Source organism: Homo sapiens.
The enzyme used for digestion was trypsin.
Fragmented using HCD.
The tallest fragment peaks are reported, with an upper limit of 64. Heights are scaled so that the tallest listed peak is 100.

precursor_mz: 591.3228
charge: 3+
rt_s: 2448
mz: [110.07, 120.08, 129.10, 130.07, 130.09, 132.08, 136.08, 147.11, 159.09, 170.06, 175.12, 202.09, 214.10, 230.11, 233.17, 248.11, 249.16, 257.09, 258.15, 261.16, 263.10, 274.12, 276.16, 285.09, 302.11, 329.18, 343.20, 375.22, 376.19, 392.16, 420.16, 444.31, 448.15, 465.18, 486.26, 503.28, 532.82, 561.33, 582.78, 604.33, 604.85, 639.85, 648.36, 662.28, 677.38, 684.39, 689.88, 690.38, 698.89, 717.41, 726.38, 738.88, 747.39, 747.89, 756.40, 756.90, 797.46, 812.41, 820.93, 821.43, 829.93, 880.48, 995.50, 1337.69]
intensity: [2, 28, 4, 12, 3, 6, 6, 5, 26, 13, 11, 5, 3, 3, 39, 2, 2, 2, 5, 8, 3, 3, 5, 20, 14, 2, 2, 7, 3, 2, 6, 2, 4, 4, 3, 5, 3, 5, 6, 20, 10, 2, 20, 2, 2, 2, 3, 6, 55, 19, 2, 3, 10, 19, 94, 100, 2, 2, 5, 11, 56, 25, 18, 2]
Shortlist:
#1 IFDTSSGHLIQELRR (99%)
Modified residues: none | Chemical formula: C77H126N24O24 | Precursor mass error: +5.0 ppm | Backbone bonds with an ion: 9 of 14 | Protein: WD repeat domain phosphoinositide-interacting protein 3 (WDR45B, Q5MNZ6) | Protein's organism: Homo sapiens | Observed mass: 1770.947 Da
Ions assigned: 110.07: immonium H | 120.08: immonium F | 175.12: y(1) | 233.17: a(2) | 261.16: b(2) | 263.10: internal FD | 376.19: b(3) | 444.31: y(3) | 532.82: y(8)^2+ | 561.33: y(9)^2+ | 604.85: y(10)^2+ | 639.85: y(11)-NH3^2+ | 648.36: y(11)^2+ | 684.39: y(5)-NH3 | 689.88: y(12)-H2O^2+ | 690.38: y(12)-NH3^2+ | 698.89: y(12)^2+ | 747.39: y(13)-H2O^2+ | 747.89: y(13)-NH3^2+ | 756.40: y(13)^2+ | 756.90: y(13)^2+ isotope | 797.46: y(6)-NH3 | 820.93: y(14)-H2O^2+ | 821.43: y(14)-NH3^2+ | 829.93: y(14)^2+